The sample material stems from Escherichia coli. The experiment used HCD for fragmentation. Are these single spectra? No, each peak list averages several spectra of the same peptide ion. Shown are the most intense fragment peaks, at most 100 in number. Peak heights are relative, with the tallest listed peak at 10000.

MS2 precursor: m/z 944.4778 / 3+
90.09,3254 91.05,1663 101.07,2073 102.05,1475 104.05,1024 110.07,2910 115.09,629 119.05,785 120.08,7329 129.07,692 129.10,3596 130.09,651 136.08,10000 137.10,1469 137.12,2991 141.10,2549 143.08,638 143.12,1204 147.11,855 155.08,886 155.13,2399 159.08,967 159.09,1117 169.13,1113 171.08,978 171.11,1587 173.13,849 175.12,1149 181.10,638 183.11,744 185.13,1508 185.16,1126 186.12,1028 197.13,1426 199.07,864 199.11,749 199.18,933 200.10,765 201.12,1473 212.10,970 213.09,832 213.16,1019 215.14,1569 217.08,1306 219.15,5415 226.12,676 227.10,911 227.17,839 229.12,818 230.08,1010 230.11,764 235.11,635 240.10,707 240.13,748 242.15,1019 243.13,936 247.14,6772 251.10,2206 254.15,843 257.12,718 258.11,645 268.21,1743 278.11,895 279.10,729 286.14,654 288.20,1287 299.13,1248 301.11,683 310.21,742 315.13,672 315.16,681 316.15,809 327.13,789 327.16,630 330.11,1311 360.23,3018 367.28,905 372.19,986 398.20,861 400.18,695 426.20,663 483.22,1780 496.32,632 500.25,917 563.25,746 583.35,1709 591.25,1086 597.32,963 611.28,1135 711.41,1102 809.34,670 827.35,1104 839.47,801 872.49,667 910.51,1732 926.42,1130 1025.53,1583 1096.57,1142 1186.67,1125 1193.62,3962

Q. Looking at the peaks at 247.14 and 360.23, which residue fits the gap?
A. The spacing comes out at 113.09. That corresponds to leucine or isoleucine (L/I), residue mass 113.08.

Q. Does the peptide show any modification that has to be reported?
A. Yes. To be listed: a heavy SILAC label on K27.

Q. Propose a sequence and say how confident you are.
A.
  FVLLTSGATVADYNDAPADAQQSEVLK[+8.0142] [99%]

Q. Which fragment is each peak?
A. immonium Q = 101.07 | immonium E = 102.05 | immonium F = 120.08 | immonium Y = 136.08 | y1-H2O+ = 137.12 | y1+ = 155.13 | internal GAT-H2O = 212.10 | a2+ = 219.15 | internal GAT = 230.11 | internal APA = 240.13 | b2+ = 247.14 | internal ADA = 258.11 | y2+ = 268.21 | internal VAD = 286.14 | internal NDA = 301.11 | internal DAQ = 315.13 | internal SEV = 316.15 | b3+ = 360.23 | y3+ = 367.28 | internal PADAQ = 483.22 | y4+ = 496.32 | y5+ = 583.35 | y11++ = 597.32 | internal PADAQQ = 611.28 | y6+ = 711.41 | y7+ = 839.47 | b9-H2O+ = 872.49 | y8+ = 910.51 | y9+ = 1025.53 | y10+ = 1096.57 | y11+ = 1193.62

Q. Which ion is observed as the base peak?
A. m/z: 136.08 | Ion: immonium Y | Description: the immonium ion of tyrosine

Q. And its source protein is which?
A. Isoleucine--tRNA ligase (ileS, P00956), residues 861 to 887.

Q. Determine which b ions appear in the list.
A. b2 and b3.